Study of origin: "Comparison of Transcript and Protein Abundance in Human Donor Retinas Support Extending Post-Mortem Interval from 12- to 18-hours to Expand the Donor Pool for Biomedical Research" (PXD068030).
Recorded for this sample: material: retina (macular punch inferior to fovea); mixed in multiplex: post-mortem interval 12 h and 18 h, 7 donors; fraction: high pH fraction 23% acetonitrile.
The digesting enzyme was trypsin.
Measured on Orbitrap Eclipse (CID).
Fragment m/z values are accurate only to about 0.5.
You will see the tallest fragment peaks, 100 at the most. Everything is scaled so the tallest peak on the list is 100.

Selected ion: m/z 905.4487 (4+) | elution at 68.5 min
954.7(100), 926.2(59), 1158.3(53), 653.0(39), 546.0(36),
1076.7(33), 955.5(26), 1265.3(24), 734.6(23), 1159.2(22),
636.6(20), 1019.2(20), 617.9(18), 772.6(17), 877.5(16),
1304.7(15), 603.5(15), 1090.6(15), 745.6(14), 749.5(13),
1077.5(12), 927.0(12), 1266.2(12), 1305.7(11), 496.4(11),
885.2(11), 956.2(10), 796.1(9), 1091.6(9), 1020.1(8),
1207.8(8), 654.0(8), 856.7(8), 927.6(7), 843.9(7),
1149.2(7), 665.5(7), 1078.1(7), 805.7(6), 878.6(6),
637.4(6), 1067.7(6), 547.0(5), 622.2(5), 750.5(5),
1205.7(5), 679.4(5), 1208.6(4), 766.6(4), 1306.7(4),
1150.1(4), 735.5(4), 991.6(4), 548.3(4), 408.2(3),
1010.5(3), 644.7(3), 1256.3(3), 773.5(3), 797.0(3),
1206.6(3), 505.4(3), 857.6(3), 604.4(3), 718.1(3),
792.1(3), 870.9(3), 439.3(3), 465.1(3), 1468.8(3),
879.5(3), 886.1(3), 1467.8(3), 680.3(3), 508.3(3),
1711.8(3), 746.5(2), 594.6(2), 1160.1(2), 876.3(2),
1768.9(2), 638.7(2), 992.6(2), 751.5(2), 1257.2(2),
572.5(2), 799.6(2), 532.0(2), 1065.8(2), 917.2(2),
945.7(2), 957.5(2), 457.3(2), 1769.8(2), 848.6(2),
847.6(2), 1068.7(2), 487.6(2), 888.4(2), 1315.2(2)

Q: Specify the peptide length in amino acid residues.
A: 26 amino acid residues.

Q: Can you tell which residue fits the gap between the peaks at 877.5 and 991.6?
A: With a residue mass of 114.0, asparagine (N) matches the gap of 114.1.

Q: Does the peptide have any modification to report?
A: Yes, it has a TMTpro tag on the N-terminus, carbamidomethylation on C17 and a TMTpro tag on K26.

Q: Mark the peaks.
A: [(548.3, "y2 +PK[TMTpro]"), (508.3, "y6 2+"), (745.6, "y10 2+"), (796.1, "y11 2+ +T"), (926.2, "y13 2+ +PY"), (617.9, "y13 3+"), (954.7, "y14 2+ +G"), (1019.2, "y15 2+ +E"), (1076.7, "y16 2+ +D"), (1158.3, "y17 2+ +Y"), (772.6, "y17 3+"), (1207.8, "y18 2+ +V"), (1265.3, "y19 2+ +D"), (505.4, "b2 +[TMTpro]-SI"), (749.5, "b4 +MI"), (877.5, "b5 +Q"), (991.6, "b6 +N"), (496.4, "b6 2+"), (1090.6, "b7 +V"), (546.0, "b7 2+"), (1205.7, "b8 +D"), (603.5, "b8 2+"), (1304.7, "b9 +V"), (653.0, "b9 2+"), (1467.8, "b10 +Y"), (734.6, "b10 2+"), (1711.8, "b12 +DE"), (1768.9, "b13 +G"), (885.2, "b13 2+"), (636.6, "b3 or y14 3+"), (750.5, "b4 isotope"), (878.6, "b5 isotope"), (992.6, "b6 isotope"), (1091.6, "b7 isotope"), (1206.6, "b8 isotope"), (1305.7, "b9 isotope"), (1468.8, "b10 isotope"), (1769.8, "b13 isotope")]

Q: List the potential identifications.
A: [TMTpro]-SIMIQNVDVYDEGPYTC[Carbamidomethyl]SVQTDNHPK[TMTpro]
Certainty: 99%

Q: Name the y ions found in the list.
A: y2, y6, y10, y11, y13, y14, y15, y16, y17, y18 and y19.

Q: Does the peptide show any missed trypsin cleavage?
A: The peptide contains none.

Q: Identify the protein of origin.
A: Opioid-binding protein/cell adhesion molecule (OPCML, Q14982), residues 99 to 124.

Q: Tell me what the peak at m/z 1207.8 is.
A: The signal at m/z 1207.8 corresponds to y18 2+, namely the last 18 residues (VYDEGPYTCSVQTDNHPK), charge 2+.